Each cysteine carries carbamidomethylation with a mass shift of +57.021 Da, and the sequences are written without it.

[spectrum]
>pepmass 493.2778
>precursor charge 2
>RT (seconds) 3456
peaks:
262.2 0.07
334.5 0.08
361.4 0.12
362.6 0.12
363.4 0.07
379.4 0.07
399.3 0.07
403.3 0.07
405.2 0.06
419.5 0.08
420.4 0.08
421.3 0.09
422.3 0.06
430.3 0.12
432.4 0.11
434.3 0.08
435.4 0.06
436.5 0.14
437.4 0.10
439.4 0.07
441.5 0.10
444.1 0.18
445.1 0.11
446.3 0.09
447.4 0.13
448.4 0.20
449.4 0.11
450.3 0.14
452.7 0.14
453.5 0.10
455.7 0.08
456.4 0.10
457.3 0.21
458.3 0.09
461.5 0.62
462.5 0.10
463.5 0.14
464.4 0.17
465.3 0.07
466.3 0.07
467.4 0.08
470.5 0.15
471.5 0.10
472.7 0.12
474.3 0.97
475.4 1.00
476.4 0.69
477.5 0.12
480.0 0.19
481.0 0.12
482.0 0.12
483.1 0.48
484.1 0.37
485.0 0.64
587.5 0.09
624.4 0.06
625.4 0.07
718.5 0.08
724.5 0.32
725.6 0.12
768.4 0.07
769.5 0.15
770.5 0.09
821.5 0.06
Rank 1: NM(ox)HLLTLK [99%]
Modified residues: oxidation on M2 | Precursor error: -1.6 ppm | Taxon: Homo sapiens | Precursor neutral mass: 984.541 Da | Peptide ends: one end was not made by the enzyme | Order not fixed by the main ion series: T6-K8
Fragment ions:
b2	262.2
y3	361.4
b3	399.3
y7^2	436.5
y4-NH3	457.3
y4	474.3
y5	587.5
b5	625.4
y6	724.5
y6 iso1	725.6
b7-H2O	821.5

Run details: Organism(s): Homo sapiens. Sample conditions: material: carotid atherosclerotic plaque tissue; clinical group: carotid atherosclerosis; method: SDS-PAGE in-gel tryptic digest, label-free LC-MS/MS; fraction: gel band 9. The peptides result from digestion with trypsin. Fragmentation = CID. MS2 resolution: low (0.5 m/z tolerance).